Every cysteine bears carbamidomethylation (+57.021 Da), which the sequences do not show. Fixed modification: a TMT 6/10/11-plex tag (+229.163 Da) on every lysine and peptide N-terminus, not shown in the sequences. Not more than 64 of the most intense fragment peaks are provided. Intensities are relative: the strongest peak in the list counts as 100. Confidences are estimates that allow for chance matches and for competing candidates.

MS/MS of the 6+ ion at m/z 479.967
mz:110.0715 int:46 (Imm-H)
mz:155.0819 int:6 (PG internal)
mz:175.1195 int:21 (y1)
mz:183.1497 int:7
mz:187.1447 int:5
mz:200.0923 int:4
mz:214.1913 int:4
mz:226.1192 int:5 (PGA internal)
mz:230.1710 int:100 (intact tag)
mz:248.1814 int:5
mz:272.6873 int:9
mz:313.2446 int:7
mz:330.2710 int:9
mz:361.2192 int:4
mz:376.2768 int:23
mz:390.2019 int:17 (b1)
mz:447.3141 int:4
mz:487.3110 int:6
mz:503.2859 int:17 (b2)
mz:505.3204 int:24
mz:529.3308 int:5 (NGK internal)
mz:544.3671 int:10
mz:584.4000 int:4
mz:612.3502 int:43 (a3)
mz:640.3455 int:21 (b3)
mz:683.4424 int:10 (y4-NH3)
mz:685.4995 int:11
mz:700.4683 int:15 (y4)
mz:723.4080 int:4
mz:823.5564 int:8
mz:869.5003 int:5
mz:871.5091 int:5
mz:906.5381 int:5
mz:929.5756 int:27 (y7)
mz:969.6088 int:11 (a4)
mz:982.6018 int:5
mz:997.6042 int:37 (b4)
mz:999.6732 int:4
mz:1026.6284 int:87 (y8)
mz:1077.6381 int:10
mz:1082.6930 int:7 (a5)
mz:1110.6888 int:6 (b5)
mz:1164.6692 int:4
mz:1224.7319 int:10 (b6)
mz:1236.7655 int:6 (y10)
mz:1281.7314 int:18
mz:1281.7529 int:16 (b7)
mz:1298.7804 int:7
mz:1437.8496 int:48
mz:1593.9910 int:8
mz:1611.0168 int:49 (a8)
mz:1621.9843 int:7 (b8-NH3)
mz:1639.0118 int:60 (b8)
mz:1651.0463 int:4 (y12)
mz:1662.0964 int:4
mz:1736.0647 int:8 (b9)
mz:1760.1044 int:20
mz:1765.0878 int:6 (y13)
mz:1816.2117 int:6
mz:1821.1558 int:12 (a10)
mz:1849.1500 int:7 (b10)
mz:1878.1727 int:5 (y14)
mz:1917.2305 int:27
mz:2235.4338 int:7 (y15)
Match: CLHKINGKPLPGATPAKR
Estimated confidence: very strong
Runners-up: none
Modified residues: only the fixed ones | Formula: C118[13C]16H228N32[15N]4O30S | Calculated monoisotopic mass: 2873.7561 Da | Matched intensity: 68% | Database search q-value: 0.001 | Species: Homo sapiens

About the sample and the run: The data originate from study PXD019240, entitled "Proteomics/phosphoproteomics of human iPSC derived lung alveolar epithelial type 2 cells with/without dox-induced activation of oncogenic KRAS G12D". Species: Homo sapiens. Tryptic digestion, TMT 10-plex labelling of eight samples, pooling, basic reversed-phase HPLC into 12 fractions; each fraction analysed directly for proteome and after phosphopeptide enrichment; HCD on Q Exactive HF-X; MaxQuant/Andromeda peak lists. enzyme=trypsin. Instrument = Q Exactive HF-X. Where isotope peaks gave a fragment's charge, it was converted to its singly charged m/z.